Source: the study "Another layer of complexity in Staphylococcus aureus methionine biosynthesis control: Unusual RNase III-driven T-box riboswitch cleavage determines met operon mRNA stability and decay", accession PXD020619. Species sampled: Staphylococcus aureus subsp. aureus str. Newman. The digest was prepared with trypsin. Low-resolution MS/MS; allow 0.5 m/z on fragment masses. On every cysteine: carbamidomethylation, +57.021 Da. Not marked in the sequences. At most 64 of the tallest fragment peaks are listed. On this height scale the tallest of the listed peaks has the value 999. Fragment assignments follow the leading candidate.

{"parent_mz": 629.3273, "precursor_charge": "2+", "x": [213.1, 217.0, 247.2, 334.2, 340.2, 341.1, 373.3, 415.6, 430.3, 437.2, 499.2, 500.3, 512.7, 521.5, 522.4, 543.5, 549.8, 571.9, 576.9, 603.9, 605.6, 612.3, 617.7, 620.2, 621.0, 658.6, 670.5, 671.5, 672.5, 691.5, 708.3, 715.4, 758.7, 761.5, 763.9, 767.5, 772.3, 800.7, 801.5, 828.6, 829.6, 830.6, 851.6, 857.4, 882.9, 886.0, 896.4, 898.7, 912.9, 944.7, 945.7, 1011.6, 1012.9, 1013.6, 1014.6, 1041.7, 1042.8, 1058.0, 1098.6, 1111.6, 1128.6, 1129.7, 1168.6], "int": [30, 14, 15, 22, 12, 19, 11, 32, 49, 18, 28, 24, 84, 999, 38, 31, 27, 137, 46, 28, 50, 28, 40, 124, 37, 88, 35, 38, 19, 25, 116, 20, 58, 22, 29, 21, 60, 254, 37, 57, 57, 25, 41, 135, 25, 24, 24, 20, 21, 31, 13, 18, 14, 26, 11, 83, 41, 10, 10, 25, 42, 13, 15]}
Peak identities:
* 430.3 = y3
* 543.5 = y4
* 671.5 = y5
* 758.7 = y6
* 829.6 = y7
* 944.7 = y8
* 1041.7 = y9
* 521.5 = y9^2+
* 500.3 = b5
* 828.6 = b8
* 1111.6 = b10
* 512.7 = y9-H2O^2+
* 620.2 = prec-H2O^2+
* 672.5 = y5 isotope
* 830.6 = y7 isotope
* 945.7 = y8 isotope
* 1042.8 = y9 isotope
Peptide: SEPDASKLPWK [99%]
Share of listed intensity explained: 50%